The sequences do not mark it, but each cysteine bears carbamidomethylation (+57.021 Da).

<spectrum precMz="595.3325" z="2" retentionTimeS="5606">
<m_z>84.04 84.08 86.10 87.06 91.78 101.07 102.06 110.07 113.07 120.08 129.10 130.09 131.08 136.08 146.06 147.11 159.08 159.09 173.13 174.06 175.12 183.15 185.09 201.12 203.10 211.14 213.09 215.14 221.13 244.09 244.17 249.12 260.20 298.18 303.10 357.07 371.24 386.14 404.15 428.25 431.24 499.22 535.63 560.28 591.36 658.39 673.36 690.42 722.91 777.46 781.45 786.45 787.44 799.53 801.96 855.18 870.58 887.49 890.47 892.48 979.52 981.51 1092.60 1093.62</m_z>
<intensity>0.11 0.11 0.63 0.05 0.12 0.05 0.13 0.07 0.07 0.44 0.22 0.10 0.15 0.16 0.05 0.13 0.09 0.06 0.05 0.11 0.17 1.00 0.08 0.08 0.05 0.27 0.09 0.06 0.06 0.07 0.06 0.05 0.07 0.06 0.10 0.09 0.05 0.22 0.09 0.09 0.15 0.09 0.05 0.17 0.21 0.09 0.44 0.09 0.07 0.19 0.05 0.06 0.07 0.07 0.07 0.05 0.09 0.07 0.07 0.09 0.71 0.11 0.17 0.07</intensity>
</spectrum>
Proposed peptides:
* PISDSVGVFLR (confidence 99%)
Mods: none
Molecular formula: C54H88N14O16
Theoretical neutral mass: 1188.6503 Da
Error: +0.1 ppm
Bonds covered: 7 of 10
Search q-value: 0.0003
Source protein: Calcium uniporter protein, mitochondrial (Mcu, Q3UMR5)
Protein positions: 102-112
Stretches of unproven order: G7-L10
Assigned peaks: 183.15 = a2, 979.52 = y9, 86.10 = imm. L/I, 120.08 = imm. F, 211.14 = b2, 591.36 = y5, 777.46 = y7, 1092.60 = y10, 175.12 = y1, 690.42 = y6, 892.48 = y8, 201.12 = internal IS, 298.18 = b3, 173.13 = internal IS-CO

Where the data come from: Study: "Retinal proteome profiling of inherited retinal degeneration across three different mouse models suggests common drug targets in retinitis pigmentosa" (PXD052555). Origin (species): Mus musculus. Sample details: material: retina; genotype: wild type; health: healthy; time: postnatal day 38; setting: dark rearing to postnatal day 28, then cyclic light rearing for 9 days; sex: male. Enzyme: trypsin. Fragmentation was carried out by HCD, with Q Exactive as the instrument.